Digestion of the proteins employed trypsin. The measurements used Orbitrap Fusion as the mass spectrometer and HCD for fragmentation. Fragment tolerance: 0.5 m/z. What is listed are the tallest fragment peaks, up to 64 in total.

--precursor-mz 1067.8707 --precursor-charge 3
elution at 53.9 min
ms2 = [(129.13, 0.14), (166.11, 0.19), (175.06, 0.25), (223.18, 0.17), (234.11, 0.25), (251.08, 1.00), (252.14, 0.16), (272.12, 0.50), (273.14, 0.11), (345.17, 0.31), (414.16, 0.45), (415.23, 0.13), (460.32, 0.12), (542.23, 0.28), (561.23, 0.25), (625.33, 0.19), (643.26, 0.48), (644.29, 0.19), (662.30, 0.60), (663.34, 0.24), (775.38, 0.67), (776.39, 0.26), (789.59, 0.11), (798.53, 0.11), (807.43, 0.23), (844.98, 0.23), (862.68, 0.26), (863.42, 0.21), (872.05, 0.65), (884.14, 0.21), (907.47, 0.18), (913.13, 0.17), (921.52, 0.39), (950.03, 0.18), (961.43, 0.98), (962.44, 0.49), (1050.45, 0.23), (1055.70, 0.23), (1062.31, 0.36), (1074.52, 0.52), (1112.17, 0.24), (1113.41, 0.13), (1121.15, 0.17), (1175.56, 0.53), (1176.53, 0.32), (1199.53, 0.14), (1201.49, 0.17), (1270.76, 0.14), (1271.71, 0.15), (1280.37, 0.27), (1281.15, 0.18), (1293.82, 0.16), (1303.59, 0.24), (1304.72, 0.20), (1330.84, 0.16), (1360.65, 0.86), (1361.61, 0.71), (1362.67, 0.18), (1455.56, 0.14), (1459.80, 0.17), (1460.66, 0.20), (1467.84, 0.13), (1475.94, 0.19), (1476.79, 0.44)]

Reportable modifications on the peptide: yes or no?
No, none.

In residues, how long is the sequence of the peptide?
28 residues long.

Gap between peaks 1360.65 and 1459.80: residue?
The interval measures 99.15 and matches valine (V), residue mass 99.07.

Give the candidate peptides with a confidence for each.
LHYQTPNKSEQEGTEVGQTLWLTTDVAR
Probability: 99%
Other contenders: none close

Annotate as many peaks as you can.
* 251.08 = b2
* 961.43 = y8
* 1360.65 = y12
* 1361.61 = y12 isotope
* 775.38 = y7
* 872.05 = b15(2+)
* 662.30 = y6
* 1175.56 = y10
* 1074.52 = y9
* 272.12 = b4(2+)
* 962.44 = y8 isotope
* 643.26 = b5
* 414.16 = b3
* 921.52 = b16(2+)
* 1176.53 = y10 isotope
* 345.17 = y3
* 542.23 = b4
* 1280.37 = y23(2+)
* 776.39 = y7 isotope
* 561.23 = y5
* 175.06 = y1
* 663.34 = y6 isotope
* 1303.59 = y11
* 1112.17 = b20-H2O(2+)
* 807.43 = b14(2+)
* 1304.72 = y11 isotope
* 625.33 = b5-H2O
* 950.03 = b17(2+)
* 223.18 = a2
* 1459.80 = y13
* 1121.15 = b20(2+)
* 1330.84 = y24(2+)
* 1455.56 = b12
* 1270.76 = b22(2+)
* 415.23 = b3 isotope
* 460.32 = y4
* 798.53 = b14-H2O(2+)

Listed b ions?
b2, b3, b4, b5, b12, b14, b15, b16, b17, b20 and b22.

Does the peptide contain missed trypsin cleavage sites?
Number missed: 1, directly after K8.

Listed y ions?
y1, y3, y4, y5, y6, y7, y8, y9, y10, y11, y12, y13, y23 and y24.

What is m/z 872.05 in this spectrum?
The peak at m/z 872.05 belongs to b15(2+), i.e. the first 15 residues (LHYQTPNKSEQEGTE), charge 2+.